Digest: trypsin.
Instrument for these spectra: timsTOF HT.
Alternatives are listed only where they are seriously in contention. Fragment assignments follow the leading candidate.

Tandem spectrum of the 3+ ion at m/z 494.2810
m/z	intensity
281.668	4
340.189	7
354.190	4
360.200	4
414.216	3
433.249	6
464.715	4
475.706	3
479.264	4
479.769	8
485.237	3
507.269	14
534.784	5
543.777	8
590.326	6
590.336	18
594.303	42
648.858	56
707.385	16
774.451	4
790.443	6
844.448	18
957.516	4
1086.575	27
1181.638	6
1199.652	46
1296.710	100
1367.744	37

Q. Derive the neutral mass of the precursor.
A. Take the m/z, subtract 1.00728, multiply what remains by 3, and you get 1479.821 Da.

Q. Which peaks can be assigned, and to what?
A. 360.20 (y3), 507.27 (y4), 594.30 (y5), 707.39 (y6), 354.19 (y6^2+), 844.45 (y7), 957.52 (y8), 479.26 (y8^2+), 1086.58 (y9), 1199.65 (y10), 1296.71 (y11), 648.86 (y11^2+), 1367.74 (y12), 774.45 (b7), 414.22 (y7-NH3^2+), 534.78 (y9-H2O^2+), 1181.64 (y10-H2O), 340.19 (internal PLE)

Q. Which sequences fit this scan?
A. LAPLELHLSFGQR - 0.99

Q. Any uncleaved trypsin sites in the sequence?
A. Zero.

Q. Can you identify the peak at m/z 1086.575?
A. m/z 1086.575 = y9; the last 9 residues (ELHLSFGQR), charge 1+.

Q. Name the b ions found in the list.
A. b7.

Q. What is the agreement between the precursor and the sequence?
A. Computed m/z 494.2805, giving +0.9 ppm error.